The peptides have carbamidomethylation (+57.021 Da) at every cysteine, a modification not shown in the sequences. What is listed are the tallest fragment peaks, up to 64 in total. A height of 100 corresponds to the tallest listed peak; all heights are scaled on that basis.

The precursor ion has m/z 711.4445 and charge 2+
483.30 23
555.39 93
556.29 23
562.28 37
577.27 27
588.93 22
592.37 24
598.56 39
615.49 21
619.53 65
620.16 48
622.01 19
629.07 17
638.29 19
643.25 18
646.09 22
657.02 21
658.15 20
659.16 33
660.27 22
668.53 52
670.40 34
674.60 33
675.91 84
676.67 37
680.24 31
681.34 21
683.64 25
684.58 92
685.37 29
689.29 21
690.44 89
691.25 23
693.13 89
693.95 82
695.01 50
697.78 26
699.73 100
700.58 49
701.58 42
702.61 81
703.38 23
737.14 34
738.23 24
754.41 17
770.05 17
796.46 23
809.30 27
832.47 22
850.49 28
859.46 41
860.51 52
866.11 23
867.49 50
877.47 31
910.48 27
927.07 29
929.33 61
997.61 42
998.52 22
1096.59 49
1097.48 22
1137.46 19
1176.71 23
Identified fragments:
y5 555.39
y6 668.53
y7 796.46
y8 910.48
y9 997.61
y10 1096.59
y11^2 598.56
b7 754.41
b8 867.49
b11 1176.71
b8-17 850.49
p-18^2 702.61
y5 iso1 556.29
y9 iso1 998.52
y10 iso1 1097.48
Putative peptide: LLVVSNQLPIVAR
Probability correct: 99%
Runners-up: none found
Elemental formula: C65H116N18O17; Error: -1.5 ppm; Bond coverage: 8 of 12; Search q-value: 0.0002; Neutral mass: 1420.874 Da

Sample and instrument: Digestion of the proteins employed trypsin. Fragmentation was done with CID. Low-resolution MS/MS; allow 0.5 m/z on fragment masses.